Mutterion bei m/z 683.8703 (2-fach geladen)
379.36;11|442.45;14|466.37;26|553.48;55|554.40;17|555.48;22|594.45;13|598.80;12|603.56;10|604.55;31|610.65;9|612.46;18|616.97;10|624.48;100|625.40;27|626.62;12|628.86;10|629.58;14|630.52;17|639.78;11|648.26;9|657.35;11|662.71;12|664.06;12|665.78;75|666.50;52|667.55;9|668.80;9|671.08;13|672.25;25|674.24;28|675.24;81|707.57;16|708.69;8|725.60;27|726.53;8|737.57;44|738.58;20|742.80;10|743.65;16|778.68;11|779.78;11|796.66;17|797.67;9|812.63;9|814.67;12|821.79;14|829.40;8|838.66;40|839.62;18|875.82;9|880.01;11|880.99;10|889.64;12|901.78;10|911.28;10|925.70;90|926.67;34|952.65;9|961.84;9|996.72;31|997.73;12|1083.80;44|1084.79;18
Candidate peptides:
  IGLSASTIASSFGR: 0.99
Mods: none | Formula: C59H99N17O20 | Cleavages seen: 9 of 13 | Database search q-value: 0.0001
Matched peaks: 624.48 -> y6; 925.70 -> y9; 675.24 -> precursor-H2O^2; 553.48 -> y5; 737.57 -> y7; 1083.80 -> y11; 838.66 -> y8; 926.67 -> y9 M+1; 996.72 -> y10; 725.60 -> b8-H2O; 625.40 -> y6 M+1; 466.37 -> y4; 738.58 -> y7 M+1; 839.62 -> y8 M+1; 1084.79 -> y11 M+1; 796.66 -> b9-H2O; 630.52 -> b7; 554.40 -> y5 M+1; 743.65 -> b8; 442.45 -> b5; 814.67 -> b9; 997.73 -> y10 M+1; 379.36 -> y3; 901.78 -> b10; 797.67 -> b9-H2O M+1; 726.53 -> b8-H2O M+1

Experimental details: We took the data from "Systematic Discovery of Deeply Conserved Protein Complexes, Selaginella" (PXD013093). The sample was obtained from Selaginella moellendorffii. The sample: run type: fraction series; material: green tissue; extract: native protein extract, size exclusion chromatography; fraction: SEC fraction 20. The protease here was trypsin. Data were collected on Orbitrap Fusion Lumos. Fragments were measured at unit resolution, so match them within 0.5 m/z.